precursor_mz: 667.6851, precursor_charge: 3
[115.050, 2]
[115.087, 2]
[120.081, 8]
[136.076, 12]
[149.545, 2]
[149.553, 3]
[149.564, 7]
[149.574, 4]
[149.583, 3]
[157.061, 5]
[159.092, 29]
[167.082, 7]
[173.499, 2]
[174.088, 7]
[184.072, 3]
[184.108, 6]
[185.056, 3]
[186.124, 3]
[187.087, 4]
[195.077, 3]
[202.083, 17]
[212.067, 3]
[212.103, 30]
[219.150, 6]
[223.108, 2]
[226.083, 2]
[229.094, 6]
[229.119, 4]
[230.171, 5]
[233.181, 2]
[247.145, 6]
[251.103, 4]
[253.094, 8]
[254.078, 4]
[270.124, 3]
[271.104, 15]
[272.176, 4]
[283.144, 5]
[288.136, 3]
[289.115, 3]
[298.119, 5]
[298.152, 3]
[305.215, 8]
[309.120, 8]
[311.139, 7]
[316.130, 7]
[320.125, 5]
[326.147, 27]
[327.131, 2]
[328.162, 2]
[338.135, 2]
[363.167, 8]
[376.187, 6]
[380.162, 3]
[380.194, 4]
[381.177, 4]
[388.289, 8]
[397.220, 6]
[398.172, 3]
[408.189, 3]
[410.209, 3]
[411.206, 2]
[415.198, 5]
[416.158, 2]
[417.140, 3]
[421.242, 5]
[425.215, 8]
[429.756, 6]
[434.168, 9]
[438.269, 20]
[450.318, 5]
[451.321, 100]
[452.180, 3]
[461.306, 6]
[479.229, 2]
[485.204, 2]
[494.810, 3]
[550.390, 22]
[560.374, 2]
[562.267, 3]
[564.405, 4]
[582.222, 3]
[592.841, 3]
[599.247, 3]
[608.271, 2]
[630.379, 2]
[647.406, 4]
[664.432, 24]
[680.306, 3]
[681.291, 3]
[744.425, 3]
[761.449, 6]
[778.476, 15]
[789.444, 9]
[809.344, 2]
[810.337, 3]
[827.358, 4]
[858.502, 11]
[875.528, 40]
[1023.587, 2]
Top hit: NSSYFVEWIPNNVK[TMTpro] (0.99)
Modifications: a TMTpro tag on K14 | Molecular formula: C87[13C]7H138N20[15N]2O26 | Error: +0.3 ppm | Share of listed intensity explained: 76% | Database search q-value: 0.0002 | Precursor neutral mass: 2000.033 Da | Residues whose order the peaks leave open: N1-S2, V6-E7
Peaks accounted for: {"imm(F)": 120.081, "imm(Y)": 136.076, "imm(W)": 159.092, "a2": 174.088, "b2-H2O": 184.072, "PN-CO internal": 184.108, "b2-NH3": 185.056, "b2": 202.083, "PN internal": 212.103, "FV-CO internal": 219.150, "SY-CO internal": 223.108, "NN internal": 229.094, "VE internal": 229.119, "FV internal": 247.145, "SY internal": 251.103, "b3-H2O": 271.104, "YF-CO internal": 283.144, "EW-CO internal": 288.136, "b3": 289.115, "EW-H2O internal": 298.119, "cleaved tag": 305.215, "YF internal": 311.139, "EW internal": 316.130, "SSY-H2O internal": 320.125, "PNN internal": 326.147, "NNV internal": 328.162, "SSY internal": 338.135, "FVE internal": 376.187, "SYF-H2O internal": 380.162, "SYF internal": 398.172, "YFV internal": 410.209, "VEW internal": 415.198, "PNNV internal": 425.215, "y5-NH3++": 429.756, "b4-H2O": 434.168, "y5++": 438.269, "y1": 451.321, "b4": 452.180, "SSYF internal": 485.204, "y6++": 494.810, "y2": 550.390, "FVEW internal": 562.267, "b5-NH3": 582.222, "b5": 599.247, "y3-NH3": 647.406, "y3": 664.432, "b6-H2O": 680.306, "b6-NH3": 681.291, "y4-NH3": 761.449, "y4": 778.476, "b7-H2O": 809.344, "b7-NH3": 810.337, "b7": 827.358, "y5-NH3": 858.502, "y5": 875.528}

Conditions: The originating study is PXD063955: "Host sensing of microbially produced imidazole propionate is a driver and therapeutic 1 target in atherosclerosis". Species sampled: Mus musculus. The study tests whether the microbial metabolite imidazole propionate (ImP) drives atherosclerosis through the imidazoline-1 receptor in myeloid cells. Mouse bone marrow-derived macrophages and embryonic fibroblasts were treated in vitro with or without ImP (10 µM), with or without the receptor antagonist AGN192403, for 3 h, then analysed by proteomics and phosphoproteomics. The peptides result from digestion with trypsin. Spectra from Orbitrap Fusion, fragmentation method HCD.